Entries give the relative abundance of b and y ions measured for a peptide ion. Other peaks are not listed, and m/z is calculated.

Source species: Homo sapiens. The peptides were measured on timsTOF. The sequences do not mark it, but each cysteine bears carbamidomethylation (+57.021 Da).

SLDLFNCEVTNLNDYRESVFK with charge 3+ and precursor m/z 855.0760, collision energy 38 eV
294.181 64 y2
316.150 71 b3
429.234 51 b4
464.748 45 y7^2+
480.282 43 y4
522.261 16 y8^2+
576.303 46 b5
579.283 57 y9^2+
609.324 7 y5
690.346 41 b6
692.846 81 y11^2+
743.370 57 y12^2+
792.904 58 y13^2+
857.426 63 y14^2+
928.489 29 y7
937.441 55 y15^2+
977.952 45 b16^2+
979.419 41 b8
994.463 100 y16^2+
1067.997 59 y17^2+
1078.487 38 b9
1124.539 79 y18^2+
1157.559 35 y9
1179.535 43 b10
1182.052 44 y19^2+
1485.733 23 y12

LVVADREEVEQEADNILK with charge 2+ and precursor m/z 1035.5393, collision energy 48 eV
487.324 100 y4
654.393 61 b6
783.436 62 b7
912.479 40 b8
1011.547 54 b9
1268.648 29 b11

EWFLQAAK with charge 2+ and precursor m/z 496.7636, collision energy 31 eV
218.150 15 y2
289.187 26 y3
316.129 13 b2
417.246 69 y4
463.198 15 b3
530.330 61 y5
576.282 7 b4
677.398 100 y6
704.340 6 b5
775.377 6 b6
863.477 20 y7

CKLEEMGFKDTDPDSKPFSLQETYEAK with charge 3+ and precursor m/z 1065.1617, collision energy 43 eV
611.304 87 y5
727.818 100 b12^2+
764.388 66 y13^2+
833.858 26 b14^2+
848.364 65 b7
868.405 47 y7
870.428 34 y15^2+
941.422 67 b16^2+
1068.521 11 y9
1238.554 61 b10
1454.629 24 b12

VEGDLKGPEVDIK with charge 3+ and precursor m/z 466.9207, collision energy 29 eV
260.197 66 y2
375.224 94 y3
379.208 50 y7^2+
401.167 32 b4
443.256 84 y8^2+
474.292 50 y4
585.822 73 y11^2+
603.335 41 y5
642.346 92 b6
650.343 75 y12^2+
699.367 31 b7
700.388 25 y6
757.409 100 y7
796.420 40 b8
885.504 83 y8
925.463 46 b9

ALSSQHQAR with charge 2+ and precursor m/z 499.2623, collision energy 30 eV
374.215 25 y3
511.274 58 y4
624.310 28 b6
639.332 55 y5
726.364 21 y6
752.369 40 b7
813.396 100 y7

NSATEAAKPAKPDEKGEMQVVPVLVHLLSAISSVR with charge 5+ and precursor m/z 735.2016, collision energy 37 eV
541.819 100 y10^2+
591.354 51 y11^2+
632.373 42 y6
645.284 96 b7
647.896 77 y12^2+
719.405 39 y7
745.956 95 y14^2+
832.489 37 y8
845.025 90 y16^2+
909.054 55 y17^2+
945.573 25 y9
1069.564 38 b11
1082.632 9 y10
1181.700 39 y11
1294.784 36 y12

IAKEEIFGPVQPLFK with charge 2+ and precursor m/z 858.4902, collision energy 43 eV
294.181 28 y2
313.223 30 b3
407.265 49 y3
442.266 48 b4
504.318 62 y4
571.309 96 b5
632.377 31 y5
684.393 52 b6
731.445 3 y6
828.498 40 y7
831.461 62 b7
885.519 100 y8
888.483 33 b8
985.535 17 b9
1032.588 53 y9
1084.604 23 b10
1145.672 24 y10
1212.662 8 b11
1274.714 27 y11
1403.757 10 y12
1422.799 10 b13

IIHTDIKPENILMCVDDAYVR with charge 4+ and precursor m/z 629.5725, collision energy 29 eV
437.251 36 y3
499.224 45 y8^2+
508.288 69 y4
581.317 47 b10^2+
623.315 42 y5
637.859 51 b11^2+
693.393 23 b6
694.401 65 b12^2+
738.342 100 y6
759.921 41 b13^2+
821.488 27 b7
837.410 38 y7
839.936 37 b14^2+
918.541 38 b8
997.441 38 y8
1128.481 44 y9